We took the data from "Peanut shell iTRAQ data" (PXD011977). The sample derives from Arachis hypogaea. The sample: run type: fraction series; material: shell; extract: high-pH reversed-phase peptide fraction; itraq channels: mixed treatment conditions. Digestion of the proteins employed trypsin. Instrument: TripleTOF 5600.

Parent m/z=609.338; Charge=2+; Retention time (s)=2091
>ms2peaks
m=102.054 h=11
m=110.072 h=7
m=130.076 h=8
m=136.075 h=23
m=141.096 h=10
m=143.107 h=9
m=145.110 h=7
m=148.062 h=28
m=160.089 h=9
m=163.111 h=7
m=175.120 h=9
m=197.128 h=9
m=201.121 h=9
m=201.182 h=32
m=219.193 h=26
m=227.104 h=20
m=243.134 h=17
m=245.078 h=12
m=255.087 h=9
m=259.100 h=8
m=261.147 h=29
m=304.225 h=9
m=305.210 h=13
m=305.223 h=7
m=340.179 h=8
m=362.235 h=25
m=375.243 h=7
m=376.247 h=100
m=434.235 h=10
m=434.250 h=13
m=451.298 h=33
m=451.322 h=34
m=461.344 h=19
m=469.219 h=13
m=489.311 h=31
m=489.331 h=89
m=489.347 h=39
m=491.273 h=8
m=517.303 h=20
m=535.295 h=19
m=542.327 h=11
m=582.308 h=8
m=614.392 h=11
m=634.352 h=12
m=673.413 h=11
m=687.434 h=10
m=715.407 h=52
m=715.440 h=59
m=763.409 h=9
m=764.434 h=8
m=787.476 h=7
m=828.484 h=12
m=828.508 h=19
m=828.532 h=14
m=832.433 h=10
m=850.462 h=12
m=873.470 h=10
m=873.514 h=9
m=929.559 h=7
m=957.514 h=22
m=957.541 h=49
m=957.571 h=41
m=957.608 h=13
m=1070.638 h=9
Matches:
#1 [iTRAQ8plex]-ALPELEIE [0.99]
Bond coverage: 6 of 7
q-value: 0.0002
Ions assigned: immonium E at 102.054 | y1 at 148.062 | y2-H2O at 243.134 | y2 at 261.147 | whole tag at 305.210 | b1 at 376.247 | a2 at 461.344 | b2 at 489.331 | PELEI internal at 582.308 | a4 at 687.434 | b4 at 715.440 | b5 at 828.508 | a6 at 929.559 | b6 at 957.541 | b7 at 1070.638